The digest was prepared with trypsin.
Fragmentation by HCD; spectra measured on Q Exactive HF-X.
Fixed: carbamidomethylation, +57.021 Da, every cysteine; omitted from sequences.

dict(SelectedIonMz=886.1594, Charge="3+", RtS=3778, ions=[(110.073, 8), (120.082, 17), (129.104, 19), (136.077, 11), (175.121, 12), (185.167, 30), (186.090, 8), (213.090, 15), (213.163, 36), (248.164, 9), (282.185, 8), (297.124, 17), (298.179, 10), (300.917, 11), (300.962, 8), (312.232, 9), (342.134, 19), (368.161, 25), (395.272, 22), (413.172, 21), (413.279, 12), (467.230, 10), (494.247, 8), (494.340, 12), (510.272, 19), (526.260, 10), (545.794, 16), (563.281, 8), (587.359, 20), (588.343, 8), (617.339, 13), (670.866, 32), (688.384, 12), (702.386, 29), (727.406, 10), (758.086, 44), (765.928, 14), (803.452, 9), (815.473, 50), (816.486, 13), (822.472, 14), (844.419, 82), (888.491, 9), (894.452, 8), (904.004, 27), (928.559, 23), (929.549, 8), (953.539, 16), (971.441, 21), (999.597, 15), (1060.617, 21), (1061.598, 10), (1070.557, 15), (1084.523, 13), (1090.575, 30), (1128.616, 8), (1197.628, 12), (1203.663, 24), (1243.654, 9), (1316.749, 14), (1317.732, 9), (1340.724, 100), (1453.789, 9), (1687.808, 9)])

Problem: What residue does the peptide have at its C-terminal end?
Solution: Arginine, i.e. R.

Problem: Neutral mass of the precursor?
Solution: M = (m/z − 1.00728) × 3 = 2655.456 Da.

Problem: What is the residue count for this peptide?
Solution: The peptide is 24 residues long.

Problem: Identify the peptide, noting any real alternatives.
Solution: AMKYPIVTDAILPDEAILDAELVR, 0.99

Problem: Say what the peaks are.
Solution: imm. Y 136.077, y(1) 175.121, internal PDE 342.134, internal AILP 395.272, internal PDEA 413.172, b(4) 494.247, b(9)^2 510.272, internal PDEAI 526.260, b(10)^2 545.794, y(5) 587.359, y(12)^2 670.866, y(6) 702.386, y(13)^2 727.406, b(7) 803.452, y(7) 815.473, y(8) 928.559, y(9) 999.597, b(10) 1090.575, b(11) 1203.663, b(12) 1316.749, y(12) 1340.724